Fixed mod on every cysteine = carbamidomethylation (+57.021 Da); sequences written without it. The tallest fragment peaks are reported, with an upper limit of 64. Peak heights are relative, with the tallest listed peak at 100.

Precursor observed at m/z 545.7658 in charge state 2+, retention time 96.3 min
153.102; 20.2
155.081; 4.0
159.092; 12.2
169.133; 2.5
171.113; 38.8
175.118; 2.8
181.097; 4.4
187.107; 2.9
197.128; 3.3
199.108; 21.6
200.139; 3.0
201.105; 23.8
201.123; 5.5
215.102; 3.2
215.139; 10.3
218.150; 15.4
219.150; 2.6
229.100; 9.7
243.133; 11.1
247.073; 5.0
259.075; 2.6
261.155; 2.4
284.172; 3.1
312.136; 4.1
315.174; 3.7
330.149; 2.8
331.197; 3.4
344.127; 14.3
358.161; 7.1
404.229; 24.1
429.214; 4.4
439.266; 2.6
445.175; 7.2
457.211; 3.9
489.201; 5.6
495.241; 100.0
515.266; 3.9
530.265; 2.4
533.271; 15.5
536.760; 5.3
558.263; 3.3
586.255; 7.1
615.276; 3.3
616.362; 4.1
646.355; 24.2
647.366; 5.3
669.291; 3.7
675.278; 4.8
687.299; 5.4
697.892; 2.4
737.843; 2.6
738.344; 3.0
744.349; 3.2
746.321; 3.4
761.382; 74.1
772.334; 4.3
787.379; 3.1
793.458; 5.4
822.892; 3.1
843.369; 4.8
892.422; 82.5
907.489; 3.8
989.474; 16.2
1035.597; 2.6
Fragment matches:
218.150 y2+ +AK
404.229 y3+ +W
533.271 y4+ +E
646.355 y5+ +I
761.382 y6+ +D
892.422 y7+ +M
989.474 y8+ +P
495.241 y8++
199.108 b2+ +TP
330.149 b3+ +M
445.175 b4+ +D
558.263 b5+ +I
687.299 b6+ +E
200.139 y2-H2O+
201.123 y2-NH3+
515.266 y4-H2O+
744.349 y6-NH3+
181.097 b2-H2O+
312.136 b3-H2O+
669.291 b6-H2O+
171.113 a2+
530.265 a5+
536.760 p-H2O++
201.105 PM-CO internal
215.139 IE-CO internal
229.100 PM internal
243.133 IE internal
247.073 MD internal
344.127 PMD internal
358.161 DIE internal
429.214 IEW internal
457.211 PMDI internal
489.201 MDIE internal
586.255 PMDIE internal
772.334 PMDIEW internal
159.092 Imm-W
Leading candidate: TPMDIEWAK (0.99)
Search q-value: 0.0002 | Species: Aquifex aeolicus | Measured neutral mass: 1089.517 Da | Cleavage: one end was not made by the enzyme

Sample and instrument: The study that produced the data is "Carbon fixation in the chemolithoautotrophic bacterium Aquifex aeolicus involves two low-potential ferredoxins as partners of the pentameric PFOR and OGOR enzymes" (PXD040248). The biological material was derived from Aquifex aeolicus. Recorded for this sample: strain: VF5; material: cells; medium: SME mineral medium with thiosulfate under H2/CO2; time: late exponential phase; extract: total protein extract (5% SDS), S-Trap digestion. Proteins were digested with trypsin. MS2 spectra: HCD, acquired on Q Exactive.